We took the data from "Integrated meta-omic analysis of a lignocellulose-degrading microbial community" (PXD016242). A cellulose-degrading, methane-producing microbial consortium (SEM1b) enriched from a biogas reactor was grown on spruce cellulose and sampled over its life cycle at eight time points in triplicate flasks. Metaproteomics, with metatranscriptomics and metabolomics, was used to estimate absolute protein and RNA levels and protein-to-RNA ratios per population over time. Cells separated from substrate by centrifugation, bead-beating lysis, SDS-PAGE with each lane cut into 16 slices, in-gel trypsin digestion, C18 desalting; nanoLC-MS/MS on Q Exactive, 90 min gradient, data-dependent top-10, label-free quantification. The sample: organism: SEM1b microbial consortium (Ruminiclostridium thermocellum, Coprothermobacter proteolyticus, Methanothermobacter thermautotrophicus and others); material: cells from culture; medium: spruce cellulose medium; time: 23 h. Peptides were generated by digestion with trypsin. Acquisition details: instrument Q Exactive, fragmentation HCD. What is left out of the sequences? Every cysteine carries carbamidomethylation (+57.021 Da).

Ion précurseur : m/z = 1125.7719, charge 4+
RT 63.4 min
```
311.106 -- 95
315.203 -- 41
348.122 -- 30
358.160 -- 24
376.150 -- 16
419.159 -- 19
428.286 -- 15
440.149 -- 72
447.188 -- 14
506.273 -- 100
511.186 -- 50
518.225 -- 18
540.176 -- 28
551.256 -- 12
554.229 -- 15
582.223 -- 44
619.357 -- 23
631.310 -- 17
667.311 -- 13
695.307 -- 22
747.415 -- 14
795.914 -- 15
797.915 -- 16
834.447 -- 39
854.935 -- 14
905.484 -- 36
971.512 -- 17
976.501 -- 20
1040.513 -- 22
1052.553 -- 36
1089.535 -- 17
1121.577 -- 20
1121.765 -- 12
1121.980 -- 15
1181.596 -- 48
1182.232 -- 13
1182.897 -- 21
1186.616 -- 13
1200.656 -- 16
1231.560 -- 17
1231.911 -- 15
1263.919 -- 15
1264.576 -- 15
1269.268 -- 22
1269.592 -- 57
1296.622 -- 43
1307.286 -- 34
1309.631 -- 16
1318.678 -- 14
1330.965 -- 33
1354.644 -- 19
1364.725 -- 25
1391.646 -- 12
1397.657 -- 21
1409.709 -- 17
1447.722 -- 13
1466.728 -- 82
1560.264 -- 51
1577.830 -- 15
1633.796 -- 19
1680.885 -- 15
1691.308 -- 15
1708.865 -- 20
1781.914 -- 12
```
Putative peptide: YM(+15.99)EAAINM(+15.99)YDFPEEEKQEALDEINKGLDEFASQLPAYR
ID confidence: confident, 99%
Could also be: none
Chemical formula: C198H295N47O69S2; Monoisotopic mass: 4499.0461 Da; Intensity explained: 70%; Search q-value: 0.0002; Organism: Acetivibrio thermocellus; Neutral mass: 4499.058 Da; Residues whose order the peaks leave open: Y1-M2, N7-M8, P12-I23, P35-R38
Annotation: 311.106 b2, 348.122 internal M(+15.99)EA, 358.160 internal LDE, 376.150 b3-CH4SO, 419.159 internal M(+15.99)EAA, 440.149 b3, 447.188 b4-CH4SO, 506.273 y4, 511.186 b4, 518.225 b5-CH4SO, 540.176 internal NM(+15.99)YD, 554.229 a5, 582.223 b5, 619.357 y5, 631.310 b6-CH4SO, 667.311 a6, 695.307 b6, 747.415 y6, 797.915 y14²⁺, 834.447 y7, 854.935 y15²⁺, 905.484 y8, 1040.513 y27³⁺, 1052.553 y9, 1089.535 y28³⁺, 1181.596 y10, 1182.232 y30³⁺, 1269.268 y32³⁺, 1269.592 y32³⁺ iso1, 1296.622 y11, 1409.709 y12, 1466.728 y13, 1560.264 y27²⁺, 1633.796 y28²⁺, 1691.308 y29²⁺, 1708.865 y15